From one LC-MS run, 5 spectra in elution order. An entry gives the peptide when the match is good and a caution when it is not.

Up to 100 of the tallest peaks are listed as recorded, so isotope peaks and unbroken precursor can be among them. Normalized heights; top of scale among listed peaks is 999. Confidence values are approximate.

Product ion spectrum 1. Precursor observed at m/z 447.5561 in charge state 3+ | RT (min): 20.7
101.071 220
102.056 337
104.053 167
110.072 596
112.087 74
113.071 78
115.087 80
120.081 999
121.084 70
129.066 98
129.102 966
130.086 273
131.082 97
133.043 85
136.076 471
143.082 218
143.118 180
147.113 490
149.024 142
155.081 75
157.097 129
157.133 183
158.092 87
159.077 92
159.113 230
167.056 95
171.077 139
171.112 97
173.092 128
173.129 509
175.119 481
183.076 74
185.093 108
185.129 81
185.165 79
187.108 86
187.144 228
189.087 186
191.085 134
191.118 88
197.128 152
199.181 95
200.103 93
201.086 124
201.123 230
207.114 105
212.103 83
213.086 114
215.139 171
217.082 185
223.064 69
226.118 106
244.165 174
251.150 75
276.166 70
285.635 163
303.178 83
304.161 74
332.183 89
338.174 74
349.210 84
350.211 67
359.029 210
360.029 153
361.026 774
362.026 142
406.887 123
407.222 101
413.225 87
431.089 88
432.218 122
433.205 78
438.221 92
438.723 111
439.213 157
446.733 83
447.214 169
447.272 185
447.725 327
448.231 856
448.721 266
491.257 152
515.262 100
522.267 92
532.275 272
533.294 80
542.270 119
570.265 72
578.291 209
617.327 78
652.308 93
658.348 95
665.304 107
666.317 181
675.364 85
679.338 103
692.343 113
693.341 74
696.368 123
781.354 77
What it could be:
1) GDIHVGSPSSTQR 90%
Interpreted peaks: 101.071: immonium Q, 110.072: immonium H, 112.087: immonium R-NH3, 158.092: y1-NH3+, 175.119: y1+, 212.103: b4++, 303.178: y2+, 338.174: y6++, 491.257: y4+, 522.267: b5+, 578.291: y5+, 666.317: b7+

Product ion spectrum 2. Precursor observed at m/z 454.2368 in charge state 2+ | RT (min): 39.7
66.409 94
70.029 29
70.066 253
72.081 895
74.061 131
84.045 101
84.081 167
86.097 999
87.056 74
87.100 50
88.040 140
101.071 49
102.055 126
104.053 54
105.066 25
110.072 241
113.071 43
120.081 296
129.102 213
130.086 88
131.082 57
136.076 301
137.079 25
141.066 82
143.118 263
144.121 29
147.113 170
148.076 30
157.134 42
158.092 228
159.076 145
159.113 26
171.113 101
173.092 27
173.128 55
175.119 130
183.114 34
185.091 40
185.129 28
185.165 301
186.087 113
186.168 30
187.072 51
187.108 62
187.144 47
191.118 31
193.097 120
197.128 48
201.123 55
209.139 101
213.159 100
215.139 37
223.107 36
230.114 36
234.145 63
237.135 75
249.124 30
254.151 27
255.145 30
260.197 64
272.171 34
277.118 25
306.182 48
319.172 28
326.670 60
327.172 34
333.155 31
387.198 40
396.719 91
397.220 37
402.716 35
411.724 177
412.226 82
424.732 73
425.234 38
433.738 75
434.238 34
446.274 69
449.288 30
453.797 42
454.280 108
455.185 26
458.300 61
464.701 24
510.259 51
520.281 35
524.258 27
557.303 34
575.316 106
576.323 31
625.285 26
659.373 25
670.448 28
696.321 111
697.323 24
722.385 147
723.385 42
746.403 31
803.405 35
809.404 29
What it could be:
1) NAFETGLR 50%
Interpreted peaks: 74.061: immonium T, 84.045: immonium E-H2O, 86.097: immonium L/I, 87.056: a1+, 87.100: immonium L/I isotope, 102.055: immonium E, 120.081: immonium F, 158.092: a2+, 175.119: y1+, 186.087: b2+, 333.155: b3+, 446.274: y4+, 557.303: y5-H2O+, 575.316: y5+, 576.323: y5+ isotope, 722.385: y6+, 723.385: y6+ isotope

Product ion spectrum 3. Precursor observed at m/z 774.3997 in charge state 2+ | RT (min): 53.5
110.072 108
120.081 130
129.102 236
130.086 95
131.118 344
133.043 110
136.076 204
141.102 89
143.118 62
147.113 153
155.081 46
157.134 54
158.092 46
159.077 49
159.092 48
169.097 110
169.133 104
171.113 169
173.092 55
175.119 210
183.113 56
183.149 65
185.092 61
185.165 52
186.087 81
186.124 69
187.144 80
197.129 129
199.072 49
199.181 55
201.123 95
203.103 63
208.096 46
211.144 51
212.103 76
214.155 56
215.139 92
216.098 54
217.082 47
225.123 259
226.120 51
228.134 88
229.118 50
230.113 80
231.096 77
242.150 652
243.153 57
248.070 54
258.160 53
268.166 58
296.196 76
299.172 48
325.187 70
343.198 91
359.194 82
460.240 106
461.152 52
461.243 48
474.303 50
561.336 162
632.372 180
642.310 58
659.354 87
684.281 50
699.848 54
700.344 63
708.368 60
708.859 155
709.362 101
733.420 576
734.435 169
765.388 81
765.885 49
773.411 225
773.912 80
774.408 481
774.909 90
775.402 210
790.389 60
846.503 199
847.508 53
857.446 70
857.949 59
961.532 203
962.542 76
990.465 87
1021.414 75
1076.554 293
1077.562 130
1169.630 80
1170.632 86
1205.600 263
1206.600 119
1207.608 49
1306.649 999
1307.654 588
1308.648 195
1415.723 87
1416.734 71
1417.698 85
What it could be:
1) IQTEDDITASTVVR 99%
Interpreted peaks: 155.081: internal-TA-H2O, 158.092: y1-NH3+, 159.077: internal-AS, 173.092: internal-TA, 175.119: y1+, 183.113: internal-TV-H2O, 187.144: internal-IT-CO, 197.129: internal-IT-H2O, 201.123: internal-TV, 203.103: internal-TE-CO, 212.103: internal-QT-H2O, 214.155: a2+, 215.139: internal-IT, 225.123: b2-NH3+, 229.118: internal-DI, 230.113: internal-QT, 231.096: internal-TE, 242.150: b2+, 243.153: b2+ isotope, 325.187: b3-H2O+, 343.198: b3+, 359.194: internal-ASTV, 461.152: internal-TEDD, 474.303: y4+, 561.336: y5+, 632.372: y6+, 684.281: b6-H2O+, 708.859: y13-H2O++, 709.362: y13-H2O++ isotope, 733.420: y7+, 765.388: precursor-H2O++, 765.885: precursor-H2O++ isotope, 846.503: y8+, 847.508: y8+ isotope, 961.532: y9+, 962.542: y9+ isotope, 1076.554: y10+, 1077.562: y10+ isotope, 1205.600: y11+, 1206.600: y11+ isotope, 1207.608: y11+ 2nd isotope, 1306.649: y12+, 1307.654: y12+ isotope, 1308.648: y12+ 2nd isotope

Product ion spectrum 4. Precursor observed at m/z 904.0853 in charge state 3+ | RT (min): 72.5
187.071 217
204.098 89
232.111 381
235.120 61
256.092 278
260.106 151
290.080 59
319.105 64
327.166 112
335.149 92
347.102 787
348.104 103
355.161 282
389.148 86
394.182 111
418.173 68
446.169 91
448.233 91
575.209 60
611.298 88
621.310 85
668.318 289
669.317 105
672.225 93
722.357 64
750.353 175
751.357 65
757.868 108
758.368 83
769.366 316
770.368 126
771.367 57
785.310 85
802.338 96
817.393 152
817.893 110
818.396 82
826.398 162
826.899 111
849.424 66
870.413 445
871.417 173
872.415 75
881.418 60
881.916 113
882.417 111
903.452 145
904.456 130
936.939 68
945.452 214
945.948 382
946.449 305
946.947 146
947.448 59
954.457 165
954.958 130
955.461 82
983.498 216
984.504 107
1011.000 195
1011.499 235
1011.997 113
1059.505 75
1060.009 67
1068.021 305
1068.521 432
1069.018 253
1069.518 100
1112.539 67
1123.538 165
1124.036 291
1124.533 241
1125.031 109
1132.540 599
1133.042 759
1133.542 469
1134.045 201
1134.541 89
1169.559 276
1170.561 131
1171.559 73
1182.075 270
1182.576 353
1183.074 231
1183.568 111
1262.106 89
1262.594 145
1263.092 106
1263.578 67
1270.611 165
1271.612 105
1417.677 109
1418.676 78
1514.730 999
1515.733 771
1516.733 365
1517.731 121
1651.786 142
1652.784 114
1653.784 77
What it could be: no confident match

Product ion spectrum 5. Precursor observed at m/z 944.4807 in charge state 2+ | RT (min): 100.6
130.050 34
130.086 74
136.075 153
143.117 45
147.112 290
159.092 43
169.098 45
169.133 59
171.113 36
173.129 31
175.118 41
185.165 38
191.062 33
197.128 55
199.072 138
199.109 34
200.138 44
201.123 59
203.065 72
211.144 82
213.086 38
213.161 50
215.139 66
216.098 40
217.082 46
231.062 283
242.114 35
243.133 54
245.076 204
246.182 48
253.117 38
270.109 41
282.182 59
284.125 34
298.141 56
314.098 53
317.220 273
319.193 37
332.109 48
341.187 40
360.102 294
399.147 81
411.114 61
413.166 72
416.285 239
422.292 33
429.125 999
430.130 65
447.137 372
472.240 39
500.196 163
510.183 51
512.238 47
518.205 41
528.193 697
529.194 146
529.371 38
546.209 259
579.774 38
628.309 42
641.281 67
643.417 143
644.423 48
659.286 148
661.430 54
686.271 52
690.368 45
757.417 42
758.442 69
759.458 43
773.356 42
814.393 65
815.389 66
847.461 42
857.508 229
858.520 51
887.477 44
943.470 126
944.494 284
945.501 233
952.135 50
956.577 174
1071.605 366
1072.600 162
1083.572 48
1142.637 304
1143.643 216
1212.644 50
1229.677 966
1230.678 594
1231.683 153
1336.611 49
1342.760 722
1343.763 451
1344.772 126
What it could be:
1) DDESVISADVVDNIVAVK 99%
Interpreted peaks: 130.086: y1-NH3+, 143.117: internal-VA-CO, 147.112: y1+, 171.113: internal-VA, 173.129: internal-IS-CO, 185.165: internal-VI-CO, 199.072: internal-ES-H2O, 201.123: internal-IS, 203.065: a2+, 213.161: internal-VI, 217.082: internal-ES, 231.062: b2+, 245.076: internal-DE, 246.182: y2+, 317.220: y3+, 332.109: a3+, 360.102: b3+, 416.285: y4+, 429.125: b4-H2O+, 430.130: b4-H2O+ isotope, 447.137: b4+, 528.193: b5-H2O+, 529.194: b5-H2O+ isotope, 529.371: y5+, 546.209: b5+, 641.281: b6-H2O+, 643.417: y6+, 644.423: y6+ isotope, 659.286: b6+, 758.442: y7+, 857.508: y8+, 956.577: y9+, 1071.605: y10+, 1072.600: y10+ isotope, 1142.637: y11+, 1143.643: y11+ isotope, 1212.644: y12-NH3+, 1229.677: y12+, 1230.678: y12+ isotope, 1231.683: y12+ 2nd isotope, 1342.760: y13+, 1343.763: y13+ isotope, 1344.772: y13+ 2nd isotope

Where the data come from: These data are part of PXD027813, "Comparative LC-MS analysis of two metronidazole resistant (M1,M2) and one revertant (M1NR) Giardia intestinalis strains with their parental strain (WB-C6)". The specimen is from Giardia lamblia ATCC 50803. Proteomic comparison of two UV-mutagenesis-derived, in vitro selected metronidazole-resistant Giardia intestinalis lines (M1, M2) and a spontaneous sensitive revertant (M1NR) with their parental line WB-C6, to find changes underlying metronidazole resistance. Four replicates per line were grown without metronidazole; M1 was also grown with 20 µM metronidazole. Sample details: material: trophozoite cells; medium: TYI-S-33; strain: WB-C6; genotype: parental, metronidazole sensitive. The protease here was trypsin. Setup: Q Exactive Plus, HCD.